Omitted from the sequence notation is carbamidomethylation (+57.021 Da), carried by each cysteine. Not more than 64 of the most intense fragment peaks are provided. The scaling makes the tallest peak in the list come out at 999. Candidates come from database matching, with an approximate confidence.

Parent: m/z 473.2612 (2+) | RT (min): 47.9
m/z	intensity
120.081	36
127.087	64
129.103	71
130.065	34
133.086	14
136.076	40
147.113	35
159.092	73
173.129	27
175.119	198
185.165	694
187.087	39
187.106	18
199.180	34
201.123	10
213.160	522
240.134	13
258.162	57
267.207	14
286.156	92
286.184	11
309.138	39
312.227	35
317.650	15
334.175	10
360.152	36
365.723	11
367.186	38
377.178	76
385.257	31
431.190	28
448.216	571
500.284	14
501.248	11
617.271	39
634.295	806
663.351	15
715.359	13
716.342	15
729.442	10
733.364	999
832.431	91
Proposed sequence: LVVWASDR (confident, 99%)
Modifications: none | Formula: C43H68N12O12 | Theoretical neutral mass: 944.5080 Da | Mass error: -0.1 ppm | Share of listed intensity explained: 89% | Bonds covered: 6 of 7 | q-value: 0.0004 | Neutral mass: 944.508 Da | Order not fixed by the main ion series: S6-D7
Peaks accounted for: 175.12 y1 +R; 377.18 y3 +SD; 448.22 y4 +A; 634.30 y5 +W; 317.65 y5++; 733.36 y6 +V; 367.19 y6++; 832.43 y7 +V; 213.16 b2 +LV; 312.23 b3 +V; 360.15 y3-NH3; 431.19 y4-NH3; 617.27 y5-NH3; 309.14 y5-NH3++; 715.36 y6-H2O; 716.34 y6-NH3; 185.17 a2; 258.16 internal-VW-CO; 286.16 internal-VW; 159.09 immonium W

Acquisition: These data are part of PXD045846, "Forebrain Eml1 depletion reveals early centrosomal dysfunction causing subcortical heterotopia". The analysed material came from Mus musculus. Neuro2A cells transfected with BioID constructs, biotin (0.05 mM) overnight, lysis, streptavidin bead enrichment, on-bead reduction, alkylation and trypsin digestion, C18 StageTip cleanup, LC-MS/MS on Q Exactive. The peptides result from digestion with trypsin. Precursors were fragmented using HCD; instrument: Q Exactive.